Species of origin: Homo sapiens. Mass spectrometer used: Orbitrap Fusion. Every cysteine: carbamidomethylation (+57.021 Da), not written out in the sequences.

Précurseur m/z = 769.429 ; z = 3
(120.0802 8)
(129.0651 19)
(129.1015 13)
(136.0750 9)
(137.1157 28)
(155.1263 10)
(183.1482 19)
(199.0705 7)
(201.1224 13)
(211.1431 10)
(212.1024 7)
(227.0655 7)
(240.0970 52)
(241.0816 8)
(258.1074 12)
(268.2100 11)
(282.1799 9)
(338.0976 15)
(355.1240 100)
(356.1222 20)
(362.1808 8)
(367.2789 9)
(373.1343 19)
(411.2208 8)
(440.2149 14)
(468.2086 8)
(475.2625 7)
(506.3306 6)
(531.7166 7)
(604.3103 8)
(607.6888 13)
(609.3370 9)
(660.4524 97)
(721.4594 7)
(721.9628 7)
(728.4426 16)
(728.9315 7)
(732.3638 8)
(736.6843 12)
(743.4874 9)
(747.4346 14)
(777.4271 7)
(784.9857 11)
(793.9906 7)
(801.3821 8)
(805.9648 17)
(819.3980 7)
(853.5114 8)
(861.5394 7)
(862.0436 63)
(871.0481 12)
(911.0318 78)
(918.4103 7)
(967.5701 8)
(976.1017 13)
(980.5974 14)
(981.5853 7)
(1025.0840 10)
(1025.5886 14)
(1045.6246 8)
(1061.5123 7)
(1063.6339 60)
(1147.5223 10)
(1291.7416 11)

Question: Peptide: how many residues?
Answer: The peptide has 20 residues.

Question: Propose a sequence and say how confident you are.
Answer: EQDLPLAEAVR(+10.01)PK(+8.01)T(+79.97)PPVVIK(+8.01)
Confidence in the match: very high
Runners-up: none close

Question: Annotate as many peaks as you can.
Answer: 137.1157 = y1-H2O, 155.1263 = y1, 183.1482 = internal LP-CO, 211.1431 = internal LP, 240.0970 = b2-H2O, 241.0816 = b2-NH3, 258.1074 = b2, 268.2100 = y2, 282.1799 = internal PLA, 355.1240 = b3-H2O, 356.1222 = b3-H2O M+1, 367.2789 = y3, 373.1343 = b3, 411.2208 = internal PLAE, 468.2086 = b4-H2O, 506.3306 = internal PPVVI, 660.4524 = y6, 721.4594 = y13-H3PO4++, 721.9628 = y13-H3PO4++ M+1, 743.4874 = y7-H3PO4, 805.9648 = y14++, 862.0436 = y16-H3PO4++, 911.0318 = y16++, 967.5701 = y17++, 976.1017 = y18-H3PO4++, 1025.0840 = y18++, 1025.5886 = y18++ M+1